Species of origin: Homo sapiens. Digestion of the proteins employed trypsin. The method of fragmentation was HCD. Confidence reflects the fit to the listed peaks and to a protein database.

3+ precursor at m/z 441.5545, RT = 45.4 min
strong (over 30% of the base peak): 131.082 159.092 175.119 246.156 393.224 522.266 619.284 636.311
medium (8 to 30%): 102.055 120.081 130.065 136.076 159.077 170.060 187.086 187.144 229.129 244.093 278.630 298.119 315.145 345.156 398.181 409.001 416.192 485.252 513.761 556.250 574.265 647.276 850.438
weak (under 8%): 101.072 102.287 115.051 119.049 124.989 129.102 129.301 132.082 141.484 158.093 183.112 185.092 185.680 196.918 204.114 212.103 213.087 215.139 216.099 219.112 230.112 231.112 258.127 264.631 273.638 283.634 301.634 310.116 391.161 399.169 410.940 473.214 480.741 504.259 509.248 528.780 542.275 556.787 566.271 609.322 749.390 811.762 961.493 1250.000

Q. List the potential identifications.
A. SAWQTLNEFAR [0.99]

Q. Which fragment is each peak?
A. 101.07: Imm-Q, 102.06: Imm-E, 120.08: Imm-F, 131.08: a2, 158.09: y1-NH3, 159.08: b2, 159.09: Imm-W, 175.12: y1, 187.14: int(TL-CO), 212.10: int(QT-H2O), 215.14: int(TL), 216.10: int(NE-CO), 219.11: int(FA), 229.13: y2-NH3, 230.11: int(QT), 244.09: int(NE), 246.16: y2, 315.15: int(WQ), 345.16: b3, 391.16: int(NEF), 393.22: y3, 398.18: int(WQT-H2O), 416.19: int(WQT), 473.21: b4, 504.26: y4-H2O, 522.27: y4, 556.25: b5-H2O, 574.27: b5, 619.28: y5-NH3, 636.31: y5, 749.39: y6, 850.44: y7

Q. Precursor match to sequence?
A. The theoretical m/z is 441.5544, which gives an error of +0.1 ppm.

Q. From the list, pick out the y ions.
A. y1, y2, y3, y4, y5, y6 and y7.

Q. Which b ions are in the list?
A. b2, b3, b4 and b5.

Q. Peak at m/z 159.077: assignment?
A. mz=159.077; ion=b2; description=the first 2 residues (SA), charge 1+